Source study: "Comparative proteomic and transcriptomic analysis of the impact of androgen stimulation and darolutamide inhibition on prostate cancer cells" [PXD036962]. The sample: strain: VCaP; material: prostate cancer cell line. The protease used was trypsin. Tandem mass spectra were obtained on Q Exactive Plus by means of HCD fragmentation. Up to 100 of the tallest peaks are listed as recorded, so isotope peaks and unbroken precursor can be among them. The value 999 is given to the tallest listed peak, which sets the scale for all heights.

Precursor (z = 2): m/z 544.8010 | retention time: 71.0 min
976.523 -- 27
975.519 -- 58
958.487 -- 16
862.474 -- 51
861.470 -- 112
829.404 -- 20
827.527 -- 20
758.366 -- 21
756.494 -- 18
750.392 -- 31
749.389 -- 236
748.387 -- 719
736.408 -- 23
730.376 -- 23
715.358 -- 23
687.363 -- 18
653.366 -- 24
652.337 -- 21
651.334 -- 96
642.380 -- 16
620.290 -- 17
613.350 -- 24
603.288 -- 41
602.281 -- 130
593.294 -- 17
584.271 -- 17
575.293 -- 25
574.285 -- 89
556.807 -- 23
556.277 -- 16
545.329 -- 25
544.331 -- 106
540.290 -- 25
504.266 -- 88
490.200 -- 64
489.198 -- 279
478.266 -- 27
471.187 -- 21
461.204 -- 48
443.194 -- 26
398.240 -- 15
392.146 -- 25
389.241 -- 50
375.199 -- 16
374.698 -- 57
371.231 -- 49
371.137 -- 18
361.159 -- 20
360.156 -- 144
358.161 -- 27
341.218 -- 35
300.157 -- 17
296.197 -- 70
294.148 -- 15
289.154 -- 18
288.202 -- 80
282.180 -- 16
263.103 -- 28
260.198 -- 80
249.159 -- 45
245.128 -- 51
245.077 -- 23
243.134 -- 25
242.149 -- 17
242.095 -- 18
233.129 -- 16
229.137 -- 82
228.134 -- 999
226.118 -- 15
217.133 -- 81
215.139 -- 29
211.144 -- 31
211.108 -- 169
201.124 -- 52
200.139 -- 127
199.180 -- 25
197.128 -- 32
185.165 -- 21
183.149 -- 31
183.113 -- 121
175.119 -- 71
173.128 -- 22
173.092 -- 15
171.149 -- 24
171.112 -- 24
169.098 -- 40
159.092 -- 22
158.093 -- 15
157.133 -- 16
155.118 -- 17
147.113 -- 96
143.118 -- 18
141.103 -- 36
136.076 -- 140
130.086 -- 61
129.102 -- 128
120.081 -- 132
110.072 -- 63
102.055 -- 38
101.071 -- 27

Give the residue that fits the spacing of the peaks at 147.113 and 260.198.
The step is 113.085; leucine or isoleucine (L/I) has residue mass 113.084 and matches it.

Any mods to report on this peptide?
No.

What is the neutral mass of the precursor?
Subtract 1.00728 from the m/z and multiply the result by 2: 1087.587 Da.

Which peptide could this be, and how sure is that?
INIPFDELK (confidence 99%)

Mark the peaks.
immonium E 102.055, immonium F 120.081, y1-H2O 129.102, y1-NH3 130.086, y1 147.113, int. IP-CO 183.149, a2 200.139, b2-NH3 211.108, int. IP 211.144, int. EL-CO 215.139, int. PF-CO 217.133, b2 228.134, b2 isotope 229.137, int. EL 243.134, int. DE 245.077, int. PF 245.128, y2 260.198, int. FD 263.103, b3 341.218, int. DEL 358.161, int. PFD 360.156, int. PFD isotope 361.159, y3-H2O 371.231, y6++ 374.698, y6++ isotope 375.199, y3 389.241, int. FDE 392.146, int. PFDE 489.198, int. PFDE isotope 490.200, y4 504.266, int. PFDEL 602.281, int. PFDEL isotope 603.288, y5 651.334, y5 isotope 652.337, y6-H2O 730.376, y6 748.387, y6 isotope 749.389, y6 2nd isotope 750.392, b7 829.404, y7 861.470, y7 isotope 862.474, y8-NH3 958.487, y8 975.519, y8 isotope 976.523

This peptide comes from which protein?
GDP-Man:Man(3)GlcNAc(2)-PP-Dol alpha-1,2-mannosyltransferase (ALG11, Q2TAA5), residues 374 to 382.

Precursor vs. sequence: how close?
The expected m/z is 544.8030, making the error -3.6 ppm.

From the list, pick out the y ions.
y1, y2, y3, y4, y5, y6, y7 and y8.

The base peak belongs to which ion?
m/z 228.134 corresponds to b2, i.e. the first 2 residues (IN), charge 1+.